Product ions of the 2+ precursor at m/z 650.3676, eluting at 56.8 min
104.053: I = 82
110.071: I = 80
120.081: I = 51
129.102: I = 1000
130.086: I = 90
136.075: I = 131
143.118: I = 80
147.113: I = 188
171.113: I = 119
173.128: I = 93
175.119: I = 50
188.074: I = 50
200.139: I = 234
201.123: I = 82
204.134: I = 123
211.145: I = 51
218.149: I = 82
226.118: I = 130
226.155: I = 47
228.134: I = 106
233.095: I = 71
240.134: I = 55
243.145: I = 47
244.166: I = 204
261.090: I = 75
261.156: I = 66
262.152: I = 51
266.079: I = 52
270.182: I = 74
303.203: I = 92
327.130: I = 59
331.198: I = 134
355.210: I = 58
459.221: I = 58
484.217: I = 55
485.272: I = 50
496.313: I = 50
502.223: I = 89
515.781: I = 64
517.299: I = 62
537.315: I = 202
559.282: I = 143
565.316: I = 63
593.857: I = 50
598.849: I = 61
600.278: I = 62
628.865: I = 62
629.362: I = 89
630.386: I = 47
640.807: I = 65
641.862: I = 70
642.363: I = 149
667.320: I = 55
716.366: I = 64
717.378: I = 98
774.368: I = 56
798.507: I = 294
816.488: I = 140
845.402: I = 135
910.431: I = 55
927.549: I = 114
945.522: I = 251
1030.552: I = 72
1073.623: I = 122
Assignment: AVVAEIVEKEGR (strong, 90%)
Mods: none
Monoisotopic mass: 1298.7194 Da
Bonds covered: 3 of 11
Measured neutral mass: 1298.721 Da
Peak labels:
104.053: I = 82 <unknown>
110.071: I = 80 <unknown>
120.081: I = 51 <unknown>
129.102: I = 1000 <unknown>
130.086: I = 90 <unknown>
136.075: I = 131 <unknown>
143.118: I = 80 <a2>
147.113: I = 188 <unknown>
171.113: I = 119 <b2>
173.128: I = 93 <unknown>
175.119: I = 50 <y1>
188.074: I = 50 <unknown>
200.139: I = 234 <unknown>
201.123: I = 82 <unknown>
204.134: I = 123 <unknown>
211.145: I = 51 <unknown>
218.149: I = 82 <unknown>
226.118: I = 130 <unknown>
226.155: I = 47 <unknown>
228.134: I = 106 <unknown>
233.095: I = 71 <unknown>
240.134: I = 55 <unknown>
243.145: I = 47 <unknown>
244.166: I = 204 <unknown>
261.090: I = 75 <unknown>
261.156: I = 66 <unknown>
262.152: I = 51 <unknown>
266.079: I = 52 <unknown>
270.182: I = 74 <b3>
303.203: I = 92 <unknown>
327.130: I = 59 <unknown>
331.198: I = 134 <unknown>
355.210: I = 58 <unknown>
459.221: I = 58 <unknown>
484.217: I = 55 <unknown>
485.272: I = 50 <unknown>
496.313: I = 50 <unknown>
502.223: I = 89 <unknown>
515.781: I = 64 <y9²⁺>
517.299: I = 62 <unknown>
537.315: I = 202 <unknown>
559.282: I = 143 <unknown>
565.316: I = 63 <y10²⁺>
593.857: I = 50 <unknown>
598.849: I = 61 <unknown>
600.278: I = 62 <unknown>
628.865: I = 62 <unknown>
629.362: I = 89 <unknown>
630.386: I = 47 <unknown>
640.807: I = 65 <unknown>
641.862: I = 70 <unknown>
642.363: I = 149 <unknown>
667.320: I = 55 <unknown>
716.366: I = 64 <unknown>
717.378: I = 98 <unknown>
774.368: I = 56 <unknown>
798.507: I = 294 <unknown>
816.488: I = 140 <unknown>
845.402: I = 135 <unknown>
910.431: I = 55 <unknown>
927.549: I = 114 <unknown>
945.522: I = 251 <unknown>
1030.552: I = 72 <y9>
1073.623: I = 122 <unknown>

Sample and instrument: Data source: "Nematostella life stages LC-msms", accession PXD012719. This sample is of Nematostella vectensis origin. The protein sample was treated with trypsin for digestion. The fragmentation method was HCD, and the measurements were made on Q Exactive.